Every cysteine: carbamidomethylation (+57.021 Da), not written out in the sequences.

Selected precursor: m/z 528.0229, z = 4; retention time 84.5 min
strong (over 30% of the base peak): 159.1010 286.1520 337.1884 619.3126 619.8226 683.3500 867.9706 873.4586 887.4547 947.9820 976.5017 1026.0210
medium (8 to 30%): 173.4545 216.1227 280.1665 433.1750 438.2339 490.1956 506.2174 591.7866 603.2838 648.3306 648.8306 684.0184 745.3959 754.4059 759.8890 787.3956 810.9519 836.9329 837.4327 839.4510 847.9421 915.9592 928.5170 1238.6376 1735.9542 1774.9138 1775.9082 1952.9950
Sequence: VYGTVAHQDGHLLVLGGCGR [confident]
Formula: C91H145N29O27S | Theoretical neutral mass: 2108.0585 Da | Mass error: +1.9 ppm | Matched intensity: 78% | Bonds covered: 14 of 19 | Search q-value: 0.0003 | Protein match: Kelch domain-containing protein 8B (Klhdc8b, Q9D2D9) | Location: 22-41 | Order taken from the database: V1-Y2, A6-H7, D9-H11, L13-V14
Peak annotations: c17²⁺ at 867.9706 | c3 at 337.1884 | z17²⁺ at 887.4547 | c19²⁺ at 976.5017 | z12²⁺ at 619.3126 | c8 at 873.4586 | z1 at 159.1010 | z13²⁺ at 683.3500 | c18²⁺ at 947.9820 | z6 at 603.2838 | z5 at 490.1956 | c14²⁺ at 754.4059 | c7 at 745.3959 | c15²⁺ at 810.9519 | z2 at 216.1227 | z18²⁺ at 915.9592 | c11²⁺ at 591.7866 | c16²⁺ at 839.4510 | z17+H iso1 at 1775.9082 | z9 at 928.5170 | c4 at 438.2339 | c2 at 280.1665 | c12²⁺ iso1 at 648.8306 | z16²⁺ iso1 at 837.4327 | c12²⁺ at 648.3306 | z12+H at 1238.6376 | z17+H at 1774.9138 | z15²⁺ at 787.3956 | z4 at 433.1750 | z16²⁺ at 836.9329 | y5 at 506.2174

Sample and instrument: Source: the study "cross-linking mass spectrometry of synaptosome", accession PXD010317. This sample is of Mus musculus origin. Sample details: run type: fraction series; strain: C57BL/6; material: cerebellum; extract: synaptosome fraction; treatment: DSSO cross-linking; fraction: SCX fraction 19. Proteins were subjected to digestion with trypsin. Instrument = LTQ Orbitrap Elite; fragmentation = ETD.